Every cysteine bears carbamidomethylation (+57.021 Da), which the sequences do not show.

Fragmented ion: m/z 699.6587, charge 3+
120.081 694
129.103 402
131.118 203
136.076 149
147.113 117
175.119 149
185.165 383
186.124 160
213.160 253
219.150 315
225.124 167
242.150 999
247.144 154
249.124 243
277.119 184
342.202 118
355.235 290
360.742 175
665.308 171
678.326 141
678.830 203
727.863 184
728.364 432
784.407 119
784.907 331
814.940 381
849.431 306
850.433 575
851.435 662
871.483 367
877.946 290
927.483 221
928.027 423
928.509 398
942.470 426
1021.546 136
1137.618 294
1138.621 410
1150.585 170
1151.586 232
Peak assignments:
120.081 imm. F
249.124 a2
277.119 b2
665.308 y5
136.076 imm. Y
175.119 y1
Rank 1: FEYNGSCGYLLKPDFMR 0.60
Precursor neutral mass: 2095.954 Da

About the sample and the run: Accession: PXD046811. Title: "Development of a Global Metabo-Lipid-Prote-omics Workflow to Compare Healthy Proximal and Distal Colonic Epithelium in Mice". Sample origin: Mus musculus. Conditions of this sample: genotype: wild type; health: healthy. Proteins were proteolysed with trypsin. For these measurements the instrument was Q Exactive HF-X and fragmentation was done by HCD.